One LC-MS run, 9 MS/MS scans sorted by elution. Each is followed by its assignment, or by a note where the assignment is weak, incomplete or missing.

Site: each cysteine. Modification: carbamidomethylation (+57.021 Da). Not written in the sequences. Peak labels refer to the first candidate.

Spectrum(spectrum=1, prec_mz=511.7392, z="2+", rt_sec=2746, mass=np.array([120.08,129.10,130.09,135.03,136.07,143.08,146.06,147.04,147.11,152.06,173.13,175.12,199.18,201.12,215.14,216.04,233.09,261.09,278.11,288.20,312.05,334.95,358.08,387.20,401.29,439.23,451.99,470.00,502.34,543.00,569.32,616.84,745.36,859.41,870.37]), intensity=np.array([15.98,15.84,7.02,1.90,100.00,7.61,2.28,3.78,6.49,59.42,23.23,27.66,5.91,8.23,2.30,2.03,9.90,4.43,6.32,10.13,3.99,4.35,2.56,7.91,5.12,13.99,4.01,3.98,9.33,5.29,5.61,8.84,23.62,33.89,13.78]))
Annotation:
y1 +R	175.12
y2 +L	288.20
y3 +L	401.29
y4 +T	502.34
y5 +Y(+79.97)	745.36
y6 +N	859.41
b2 +YN	278.11
b2-NH3	261.09
immonium Y(ph)	216.04
Suggested sequence: YNY(+79.97)TLLR
How sure: 0.99
Not ruled out: none
Theoretical neutral mass: 1021.4634 Da
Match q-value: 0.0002
Order taken from the database: none

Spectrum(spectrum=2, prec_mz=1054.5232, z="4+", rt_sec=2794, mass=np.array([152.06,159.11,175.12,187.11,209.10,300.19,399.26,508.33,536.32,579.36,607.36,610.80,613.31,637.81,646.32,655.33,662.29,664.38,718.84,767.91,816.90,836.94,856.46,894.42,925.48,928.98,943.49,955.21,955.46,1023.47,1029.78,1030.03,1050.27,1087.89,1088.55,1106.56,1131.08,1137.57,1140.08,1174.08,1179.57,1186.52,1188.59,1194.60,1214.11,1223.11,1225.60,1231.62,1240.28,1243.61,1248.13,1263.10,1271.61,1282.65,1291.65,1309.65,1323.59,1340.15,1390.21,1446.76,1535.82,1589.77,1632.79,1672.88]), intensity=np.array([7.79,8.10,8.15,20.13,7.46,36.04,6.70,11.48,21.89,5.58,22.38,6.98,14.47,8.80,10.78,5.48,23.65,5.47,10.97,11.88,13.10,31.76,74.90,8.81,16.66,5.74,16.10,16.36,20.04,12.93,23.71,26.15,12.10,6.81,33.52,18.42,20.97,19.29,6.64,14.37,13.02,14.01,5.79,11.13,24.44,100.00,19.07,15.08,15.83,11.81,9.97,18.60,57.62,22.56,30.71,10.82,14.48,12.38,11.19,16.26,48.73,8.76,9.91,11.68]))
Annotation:
y1 +R	175.12
y7	856.46
y8 +S(+79.97)	1023.47
y9 +Y	1186.52
y10 +H	1323.59
y10²⁺	662.29
y11²⁺ +I	718.84
y13 +PV	1632.79
y13²⁺	816.90
b2 +SV	187.11
b3 +L	300.19
b4 +V	399.26
b5 +H	536.32
b6 +A	607.36
b7 +G	664.38
b14	1309.65
b14²⁺	655.33
b16 +LL	1535.82
b17 +H	1672.88
b17²⁺	836.94
b19²⁺ +PS	928.98
b28²⁺	1390.21
b29²⁺ +I	1446.76
y8-H3PO4	925.48
y9-H3PO4	1088.55
y10-H3PO4	1225.60
y10-H3PO4²⁺	613.31
y13-H3PO4²⁺	767.91
y20-H3PO4²⁺	1131.08
y22-H3PO4²⁺	1223.11
y22-H2O²⁺	1263.10
b13-H2O²⁺	610.80
b14-H2O	1291.65
b14-H2O²⁺	646.32
b23-H2O²⁺	1140.08
a2	159.11
a5	508.33
a6	579.36
parent-H3PO4⁴⁺	1030.03
parent-NH3⁴⁺	1050.27
int(HA)	209.10
Suggested sequence: SVLVHAGSQGQSSALLHPSPTNQQASPVIHYS(+79.97)PTNQQLR
How sure: 0.90
Not ruled out: none
Theoretical neutral mass: 4214.0658 Da
Order taken from the database: S1-V2, S8-A14, P18-S19, P20-S26, P27-V28, P33-L38

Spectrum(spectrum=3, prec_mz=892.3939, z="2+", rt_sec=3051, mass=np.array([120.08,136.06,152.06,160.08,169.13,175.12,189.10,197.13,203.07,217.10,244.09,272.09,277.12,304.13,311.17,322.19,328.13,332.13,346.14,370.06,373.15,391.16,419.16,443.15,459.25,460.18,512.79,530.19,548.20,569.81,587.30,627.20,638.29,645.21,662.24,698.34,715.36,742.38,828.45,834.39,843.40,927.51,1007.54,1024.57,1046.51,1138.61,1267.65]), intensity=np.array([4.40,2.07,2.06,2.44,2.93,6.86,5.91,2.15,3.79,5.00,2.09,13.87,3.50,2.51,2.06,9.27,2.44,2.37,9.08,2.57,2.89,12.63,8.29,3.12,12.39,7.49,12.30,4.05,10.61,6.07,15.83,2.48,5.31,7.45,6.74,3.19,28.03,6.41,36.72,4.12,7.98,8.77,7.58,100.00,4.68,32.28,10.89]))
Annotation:
y1 +R	175.12
y2 +F	322.19
y3 +H	459.25
y4 +Q	587.30
y5 +Q	715.36
y6 +L	828.45
y7 +V	927.51
y8 +P	1024.57
y8²⁺	512.79
y9 +N	1138.61
y9²⁺	569.81
y10 +E	1267.65
b2 +SD	203.07
b3 +S(+79.97)	370.06
y5-NH3	698.34
y8-NH3	1007.54
y12-H3PO4²⁺	742.38
b3-H3PO4	272.09
b4-H3PO4	419.16
b5-H3PO4	548.20
b6-H3PO4	662.24
parent-H3PO4²⁺	843.40
int(PV-CO)	169.13
int(PV)	197.13
int(EN)	244.09
int(FE)	277.12
int(NPV)	311.17
int(FEN-H2O)	373.15
int(FEN)	391.16
immonium F	120.08
Suggested sequence: SDS(+79.97)FENPVLQQHFR
How sure: 0.99
Not ruled out: none
Theoretical neutral mass: 1782.7727 Da
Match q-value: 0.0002
Order taken from the database: S1-D2

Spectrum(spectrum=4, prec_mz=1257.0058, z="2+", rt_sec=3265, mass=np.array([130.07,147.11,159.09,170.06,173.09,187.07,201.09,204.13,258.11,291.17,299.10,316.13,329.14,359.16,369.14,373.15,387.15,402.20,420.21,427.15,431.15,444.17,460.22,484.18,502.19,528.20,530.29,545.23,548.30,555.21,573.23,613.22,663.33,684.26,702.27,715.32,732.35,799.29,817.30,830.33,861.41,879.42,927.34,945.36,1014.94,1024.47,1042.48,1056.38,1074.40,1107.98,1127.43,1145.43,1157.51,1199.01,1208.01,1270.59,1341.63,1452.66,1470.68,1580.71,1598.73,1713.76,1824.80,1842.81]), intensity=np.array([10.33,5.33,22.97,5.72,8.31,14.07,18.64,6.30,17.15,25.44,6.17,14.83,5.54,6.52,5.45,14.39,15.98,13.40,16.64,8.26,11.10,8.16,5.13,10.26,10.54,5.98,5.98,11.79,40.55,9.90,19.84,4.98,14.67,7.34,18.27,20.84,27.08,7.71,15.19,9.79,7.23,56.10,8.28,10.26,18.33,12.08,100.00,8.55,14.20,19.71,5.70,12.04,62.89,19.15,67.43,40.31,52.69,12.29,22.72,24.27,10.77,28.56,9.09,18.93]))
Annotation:
y1 +K	147.11
y2 +G	204.13
y3 +S	291.17
y4 +E	420.21
y5 +K	548.30
y6 +D	663.33
y7 +S(+79.97)	830.33
b2 +AE	201.09
b3 +G	258.11
b4 +E	387.15
b5 +W	573.23
b6 +E	702.27
b7 +D	817.30
b8 +Q	945.36
b9 +E	1074.40
b10 +A	1145.43
y4-H2O	402.20
y5-H2O	530.29
y7-H3PO4	732.35
y8-H3PO4	879.42
y9-H3PO4	1042.48
y10-H3PO4	1157.51
y11-H3PO4	1270.59
y12-H3PO4	1341.63
y13-H3PO4	1470.68
y14-H3PO4	1598.73
y15-H3PO4	1713.76
y16-H3PO4	1842.81
y17-H3PO4²⁺	1014.94
y19-H3PO4²⁺	1107.98
b4-H2O	369.14
b6-H2O	684.26
b7-H2O	799.29
b8-H2O	927.34
b9-H2O	1056.38
b10-H2O	1127.43
a2	173.09
a4	359.16
a5	545.23
parent-H3PO4²⁺	1208.01
int(EW)	316.13
int(QEA)	329.14
int(GEW)	373.15
int(WED)	431.15
int(DQEA)	444.17
immonium W	159.09
Suggested sequence: AEGEWEDQEALDYFS(+79.97)DKESGK
How sure: 0.99
Not ruled out: none
Theoretical neutral mass: 2511.9955 Da
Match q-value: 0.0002
Order taken from the database: A1-E2, L11-F14

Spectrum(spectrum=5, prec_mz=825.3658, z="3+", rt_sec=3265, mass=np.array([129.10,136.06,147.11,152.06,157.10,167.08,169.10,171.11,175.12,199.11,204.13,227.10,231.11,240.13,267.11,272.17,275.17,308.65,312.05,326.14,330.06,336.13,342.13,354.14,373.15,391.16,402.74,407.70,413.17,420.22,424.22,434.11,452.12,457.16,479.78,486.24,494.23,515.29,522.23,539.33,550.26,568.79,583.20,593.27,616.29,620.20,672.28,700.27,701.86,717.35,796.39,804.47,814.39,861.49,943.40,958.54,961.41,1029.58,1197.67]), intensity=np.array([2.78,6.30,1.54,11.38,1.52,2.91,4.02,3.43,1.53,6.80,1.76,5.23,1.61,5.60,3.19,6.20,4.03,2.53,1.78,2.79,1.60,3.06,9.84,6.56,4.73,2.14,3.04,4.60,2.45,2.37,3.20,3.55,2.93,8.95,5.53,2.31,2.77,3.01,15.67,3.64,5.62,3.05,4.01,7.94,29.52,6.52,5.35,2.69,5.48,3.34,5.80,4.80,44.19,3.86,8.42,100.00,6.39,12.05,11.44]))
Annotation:
y1 +K	147.11
y2 +G	204.13
y3 +A	275.17
y6 +PED	616.29
y6²⁺	308.65
y7 +T	717.35
y8 +P	814.39
y8²⁺	407.70
b3 +EFN	391.16
y1-H2O	129.10
y8-H2O	796.39
b3-H2O	373.15
b4-H2O	486.24
int(PED)	342.13
int(PEDA)	413.17
int(PEDD)	457.16
Suggested sequence: EFNLDDNIPEDDSGVPTPEDAGK
How sure: 0.90
Not ruled out: none
Theoretical neutral mass: 2473.0769 Da
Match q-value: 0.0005
Order taken from the database: E1-N3, L4-V15, P18-D20

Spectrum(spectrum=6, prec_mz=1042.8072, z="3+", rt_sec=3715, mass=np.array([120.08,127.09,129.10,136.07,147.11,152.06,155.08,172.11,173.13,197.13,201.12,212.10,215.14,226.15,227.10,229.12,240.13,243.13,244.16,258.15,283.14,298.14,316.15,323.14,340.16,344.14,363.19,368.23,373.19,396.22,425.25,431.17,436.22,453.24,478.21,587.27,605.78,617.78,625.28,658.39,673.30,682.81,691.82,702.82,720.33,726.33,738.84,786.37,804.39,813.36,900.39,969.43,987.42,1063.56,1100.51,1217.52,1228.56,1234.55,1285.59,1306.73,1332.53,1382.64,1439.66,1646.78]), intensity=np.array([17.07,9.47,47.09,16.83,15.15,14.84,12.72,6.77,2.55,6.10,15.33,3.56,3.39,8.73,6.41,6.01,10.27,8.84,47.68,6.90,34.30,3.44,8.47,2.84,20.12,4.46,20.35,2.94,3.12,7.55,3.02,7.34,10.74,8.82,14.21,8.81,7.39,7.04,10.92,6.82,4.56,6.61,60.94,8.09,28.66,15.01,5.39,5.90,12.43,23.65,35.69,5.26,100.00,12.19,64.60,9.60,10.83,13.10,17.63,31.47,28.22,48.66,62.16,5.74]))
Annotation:
y1 +K	147.11
y3 +SE	363.19
y4 +D	478.21
y5 +F	625.28
y6 +T	726.33
y7 +S	813.36
y8 +S	900.39
y9 +S	987.42
y10 +L	1100.51
y11 +Q	1228.56
y12 +G	1285.59
y13 +P	1382.64
y13²⁺	691.82
y14 +G	1439.66
y14²⁺	720.33
b11	1332.53
y1-H2O	129.10
y2-H2O	258.15
y11-H2O²⁺	605.78
y13-H2O²⁺	682.81
b7-H3PO4	804.39
b11-H3PO4	1234.55
b11-H3PO4²⁺	617.78
b13-H3PO4²⁺	738.84
b15-H3PO4	1646.78
int(GP-CO)	127.09
int(GP)	155.08
int(IS)	201.12
int(GPG)	212.10
int(LE-CO)	215.14
int(LE)	243.13
int(PGQ)	283.14
int(SLD-H2O)	298.14
int(SLD)	316.15
int(GPGQ)	340.16
int(LDD)	344.14
int(PGQL)	396.22
int(SLDD)	431.17
immonium F	120.08
Suggested sequence: KISENS(+79.97)YSLDDLEIGPGQLSSSTFDSEK
How sure: 0.50
Not ruled out: KIS(+79.97)ENSYSLDDLEIGPGQLSSSTFDSEK (prob. 0.45)

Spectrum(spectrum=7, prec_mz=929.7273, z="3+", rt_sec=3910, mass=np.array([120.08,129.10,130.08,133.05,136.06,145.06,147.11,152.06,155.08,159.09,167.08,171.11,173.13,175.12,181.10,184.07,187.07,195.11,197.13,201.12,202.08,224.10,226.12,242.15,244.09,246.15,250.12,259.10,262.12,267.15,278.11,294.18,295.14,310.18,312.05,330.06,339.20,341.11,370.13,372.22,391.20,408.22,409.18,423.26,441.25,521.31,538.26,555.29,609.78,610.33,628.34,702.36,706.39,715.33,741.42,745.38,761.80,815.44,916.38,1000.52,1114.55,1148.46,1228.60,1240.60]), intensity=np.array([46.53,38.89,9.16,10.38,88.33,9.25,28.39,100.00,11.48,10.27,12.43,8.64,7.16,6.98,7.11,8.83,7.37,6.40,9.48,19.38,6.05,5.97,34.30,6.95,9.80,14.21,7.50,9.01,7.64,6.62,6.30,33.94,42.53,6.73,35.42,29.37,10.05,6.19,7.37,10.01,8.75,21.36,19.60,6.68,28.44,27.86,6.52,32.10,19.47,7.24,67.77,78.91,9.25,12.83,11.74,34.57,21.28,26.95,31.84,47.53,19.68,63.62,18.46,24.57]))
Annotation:
y1 +K	147.11
y2 +F	294.18
y3 +F	441.25
y4 +N	555.29
y5 +F	702.36
y6 +I	815.44
y6²⁺	408.22
y8 +AN	1000.52
y9 +N	1114.55
y10 +N	1228.60
b2 +SG	145.06
b3 +G	202.08
b4 +G	259.10
b9	916.38
y1-H2O	129.10
y1-NH3	130.08
y4-NH3	538.26
b3-H2O	184.07
b5-H2O	370.13
b11-H3PO4	1148.46
int(GGE)	244.09
immonium F	120.08
Suggested sequence: SGGGENEERYS(+79.97)PTDNNANIFNFFK
How sure: 0.95
Not ruled out: none
Theoretical neutral mass: 2786.1610 Da
Order taken from the database: S1-G2, E5-R9, Y10-D14, A17-N18

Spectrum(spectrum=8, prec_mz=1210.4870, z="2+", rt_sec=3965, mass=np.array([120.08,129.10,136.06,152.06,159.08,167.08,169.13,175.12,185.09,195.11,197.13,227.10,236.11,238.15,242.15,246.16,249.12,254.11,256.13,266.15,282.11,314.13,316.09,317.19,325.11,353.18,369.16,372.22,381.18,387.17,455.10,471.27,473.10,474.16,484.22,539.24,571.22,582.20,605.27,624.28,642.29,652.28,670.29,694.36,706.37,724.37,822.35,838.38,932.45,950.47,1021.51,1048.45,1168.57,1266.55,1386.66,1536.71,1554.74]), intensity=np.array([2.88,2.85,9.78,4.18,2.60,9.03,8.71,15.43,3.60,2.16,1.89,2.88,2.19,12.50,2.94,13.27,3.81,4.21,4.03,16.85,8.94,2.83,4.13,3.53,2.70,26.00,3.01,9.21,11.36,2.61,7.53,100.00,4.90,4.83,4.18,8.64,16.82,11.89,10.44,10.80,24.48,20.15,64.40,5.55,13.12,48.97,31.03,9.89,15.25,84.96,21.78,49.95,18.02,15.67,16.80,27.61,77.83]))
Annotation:
y1 +R	175.12
y2 +A	246.16
y3 +A	317.19
y5 +PG	471.27
y8 +PSS(+79.97)	822.35
y10 +PE	1048.45
y12 +FA	1266.55
b2 +SA	159.08
y8-H3PO4	724.37
y10-H3PO4	950.47
y11-H3PO4	1021.51
y12-H3PO4	1168.57
y16-H3PO4	1554.74
b5-H3PO4	474.16
b6-H3PO4	571.22
b7-H3PO4	670.29
b9-H3PO4	838.38
int(PS-H2O)	167.08
int(PV-CO)	169.13
int(PS)	185.09
int(PV)	197.13
int(PE)	227.10
int(PAS)	256.13
int(EPS)	314.13
int(PASM)	387.17
int(PASMFA)	605.27
immonium F	120.08
Suggested sequence: SAMDS(+79.97)PVPASMFAPEPSS(+79.97)PGAAR
How sure: 0.80
Not ruled out: SAMDS(+79.97)PVPASMFAPEPS(+79.97)SPGAAR (prob. 0.10); S(+79.97)AMDSPVPASMFAPEPSS(+79.97)PGAAR (prob. 0.05)

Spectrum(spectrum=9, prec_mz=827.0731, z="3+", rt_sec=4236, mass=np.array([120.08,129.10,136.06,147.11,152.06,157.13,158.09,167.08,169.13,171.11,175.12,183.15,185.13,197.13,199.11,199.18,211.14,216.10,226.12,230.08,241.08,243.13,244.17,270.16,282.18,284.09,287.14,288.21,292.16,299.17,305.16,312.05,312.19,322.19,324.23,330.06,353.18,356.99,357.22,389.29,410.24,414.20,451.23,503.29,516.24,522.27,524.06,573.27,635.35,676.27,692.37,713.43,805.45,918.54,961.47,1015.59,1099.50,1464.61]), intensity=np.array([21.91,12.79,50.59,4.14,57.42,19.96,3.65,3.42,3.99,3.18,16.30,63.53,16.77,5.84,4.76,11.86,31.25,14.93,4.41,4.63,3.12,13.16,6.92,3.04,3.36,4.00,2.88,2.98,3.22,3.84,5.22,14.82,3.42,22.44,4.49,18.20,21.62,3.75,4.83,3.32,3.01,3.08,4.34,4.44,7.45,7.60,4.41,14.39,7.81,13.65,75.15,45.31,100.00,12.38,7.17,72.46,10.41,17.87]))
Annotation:
y1 +R	175.12
y2 +F	322.19
y3 +E	451.23
y3²⁺	226.12
y4 +A	522.27
y5 +L	635.35
y6 +G	692.37
y7 +L	805.45
y8 +I	918.54
y9 +P	1015.59
b2 +IA	185.13
b11²⁺	676.27
b12 +L	1464.61
y1-NH3	158.09
y2-NH3	305.16
a2	157.13
int(LG)	171.11
int(LP-CO)	183.15
int(LP)	211.14
int(ND)	230.08
int(LPI)	324.23
immonium F	120.08
Suggested sequence: IANDNSLNHEY(+79.97)LPILGLAEFR
How sure: 0.75
Not ruled out: IANDNS(+79.97)LNHEYLPILGLAEFR (prob. 0.25)

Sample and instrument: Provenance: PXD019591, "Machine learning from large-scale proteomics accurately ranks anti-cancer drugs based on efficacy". The specimen is from Homo sapiens. The sample: material: cancer cell line. The protease here was trypsin. Analysis was carried out on Q Exactive Plus.